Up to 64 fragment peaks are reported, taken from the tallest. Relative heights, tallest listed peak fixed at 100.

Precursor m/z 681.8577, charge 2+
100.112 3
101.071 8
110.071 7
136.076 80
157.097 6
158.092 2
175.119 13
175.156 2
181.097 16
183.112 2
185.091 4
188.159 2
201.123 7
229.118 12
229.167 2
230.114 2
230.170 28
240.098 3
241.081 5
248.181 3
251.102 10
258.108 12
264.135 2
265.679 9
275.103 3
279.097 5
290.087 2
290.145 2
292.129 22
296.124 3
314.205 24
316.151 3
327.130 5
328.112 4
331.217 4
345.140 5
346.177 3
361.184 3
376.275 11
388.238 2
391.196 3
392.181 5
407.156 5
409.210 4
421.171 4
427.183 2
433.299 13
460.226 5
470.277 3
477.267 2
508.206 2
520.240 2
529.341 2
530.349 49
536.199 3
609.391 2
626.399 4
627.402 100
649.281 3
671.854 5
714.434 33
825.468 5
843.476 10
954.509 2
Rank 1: LDYQESPPGK[+229.1629]
Confidence in the match: secure
Alternatives: n/a
Mods: a TMT 6/10/11-plex tag on K10
Molecular formula: C58[13C]4H96N13[15N]O20
Backbone bonds with an ion: 8 of 9
Annotation: 376.28 is y1, 433.30 is y2, 530.35 is y3, 627.40 is y4, 714.43 is y5, 843.48 is y6, 229.12 is b2, 392.18 is b3, 520.24 is b4, 649.28 is b5, 609.39 is y4-H2O, 825.47 is y6-H2O, 954.51 is y7-NH3, 477.27 is y7-H2O(2+), 201.12 is a2, 157.10 is int SP-CO, 185.09 is int SP, 230.11 is int QE-CO, 240.10 is int QE-H2O, 251.10 is int DY-CO, 258.11 is int QE, 264.14 is int YQ-CO, 279.10 is int DY, 292.13 is int YQ, 327.13 is int QES-H2O, 345.14 is int QES, 407.16 is int DYQ, 421.17 is int YQE, 508.21 is int YQES, 536.20 is int DYQE, 101.07 is immonium Q, 136.08 is immonium Y, 230.17 is tag ion

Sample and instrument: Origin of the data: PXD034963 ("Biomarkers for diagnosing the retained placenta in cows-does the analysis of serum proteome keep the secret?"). Taxon: Bos taurus. Sample details: material: serum; time: 12-24 h after calving; mixed groups: retained placenta and physiologic puerperium samples plus pooled internal standard. The proteins were cleaved with trypsin. Source instrument: Q Exactive.